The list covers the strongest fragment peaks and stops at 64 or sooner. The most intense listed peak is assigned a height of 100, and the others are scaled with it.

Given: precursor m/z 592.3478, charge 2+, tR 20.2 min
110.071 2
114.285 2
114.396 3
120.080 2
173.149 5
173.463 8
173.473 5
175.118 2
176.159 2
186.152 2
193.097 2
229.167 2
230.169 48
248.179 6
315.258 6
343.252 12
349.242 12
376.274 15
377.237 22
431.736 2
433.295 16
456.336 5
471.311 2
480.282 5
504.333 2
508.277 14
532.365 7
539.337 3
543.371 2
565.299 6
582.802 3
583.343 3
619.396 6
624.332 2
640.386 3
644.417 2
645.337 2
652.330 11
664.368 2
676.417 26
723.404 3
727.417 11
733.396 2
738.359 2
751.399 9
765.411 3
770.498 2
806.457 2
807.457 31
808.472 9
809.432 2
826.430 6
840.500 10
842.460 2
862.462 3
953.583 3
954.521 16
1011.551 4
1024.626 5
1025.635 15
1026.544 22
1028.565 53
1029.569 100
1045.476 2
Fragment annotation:
230.169	tag ion
807.457	y6
676.417	y5
377.237	b1
433.295	y2
376.274	y1
508.277	b2
349.242	a1
652.330	b4
751.399	b5
532.365	y3
565.299	b3
619.396	y4
480.282	a2
583.343	p-18^2+
723.404	a5
120.080	immonium F
624.332	a4
Peptide matches:
#1 [TMT6plex]-FMGSVGK[TMT6plex], near certain
PTMs: a TMT 6/10/11-plex tag on the N-terminus and a TMT 6/10/11-plex tag on K7 | Theoretical neutral mass: 1182.6837 Da | Share of listed intensity explained: 40% | Protein: Uncharacterized protein (CTHT_0054110, G0SBM5) | Location: 358-364 | Organism: Chaetomium thermophilum | Observed mass: 1182.681 Da

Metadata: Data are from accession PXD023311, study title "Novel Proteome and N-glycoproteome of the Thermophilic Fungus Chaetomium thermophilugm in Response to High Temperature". The sample under study is from Thermochaetoides thermophila. Sample conditions: strain: CGMCC 3.17990; material: mycelium; medium: CCM medium; time: 3 days growth; temperature: 30, 50 and 55 °C mixed in one TMT set; fraction: 8. Enzyme: trypsin. These are HCD spectra acquired on Q Exactive Plus.